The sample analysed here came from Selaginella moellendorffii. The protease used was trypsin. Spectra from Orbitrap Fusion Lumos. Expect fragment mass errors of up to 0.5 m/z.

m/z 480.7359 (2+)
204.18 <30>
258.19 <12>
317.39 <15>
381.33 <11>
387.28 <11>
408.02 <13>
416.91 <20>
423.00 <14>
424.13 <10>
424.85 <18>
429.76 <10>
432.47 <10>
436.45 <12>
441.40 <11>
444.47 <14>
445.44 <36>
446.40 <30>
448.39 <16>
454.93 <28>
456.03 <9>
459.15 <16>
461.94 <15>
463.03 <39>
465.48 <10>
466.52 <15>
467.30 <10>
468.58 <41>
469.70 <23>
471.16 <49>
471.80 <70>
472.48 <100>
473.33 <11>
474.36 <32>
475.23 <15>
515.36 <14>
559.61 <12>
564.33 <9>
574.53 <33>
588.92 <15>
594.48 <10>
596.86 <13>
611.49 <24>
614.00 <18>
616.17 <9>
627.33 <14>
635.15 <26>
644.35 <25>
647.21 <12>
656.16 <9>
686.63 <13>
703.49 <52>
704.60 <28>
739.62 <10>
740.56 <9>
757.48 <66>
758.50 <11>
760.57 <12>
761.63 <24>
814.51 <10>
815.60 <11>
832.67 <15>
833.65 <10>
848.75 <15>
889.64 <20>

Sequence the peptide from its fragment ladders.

The neutral mass calculated from the precursor m/z 480.7359 and charge 2+ is 959.457 Da.

y series read C-terminus first; origin at water plus a proton (19.018):
y2 204.18: +185.16 = a gap consistent with A + N, or G + K/Q
y3 317.39: +113.21 = L/I
y4 446.40: +129.01 = E
y5 574.53: +128.13 = K/Q
y6 703.49: +128.96 = E
y7 832.67: +129.18 = E
y8 889.64: +56.97 = G
From the last y ion to the intact peptide (MH+): 70.82 = A

b ladder, starting at 1.007 for a proton, read from the N-terminus:
b 258.19: +257.18 = a gap consistent with A + W, or E + K/Q, or R + T
b 387.28: +129.09 = E
b 515.36: +128.08 = K/Q
b 644.35: +128.99 = E
b 757.48: +113.13 = L/I
b 814.51: +57.03 = G
Taking water and the last b ion from MH+ leaves 127.94 = K/Q

Result: AGEEQEIGK, 959.456 Da (calculated). The masses do not tell L from I or K from Q, so that choice is not read from the ladders.

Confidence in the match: 99%
Ion assignments: y(2) (204.18), b(3) (258.19), y(3) (317.39), b(4) (387.28), y(7)++ (416.91), y(8)++ (445.44), y(4) (446.40), prec-H2O++ (471.80), b(5) (515.36), y(5) (574.53), b(6)-NH3 (627.33), b(6) (644.35), y(6) (703.49), y(6) 13C (704.60), b(7) (757.48), b(7) 13C (758.50), b(8) (814.51), y(7) (832.67), y(7) 13C (833.65), y(8) (889.64)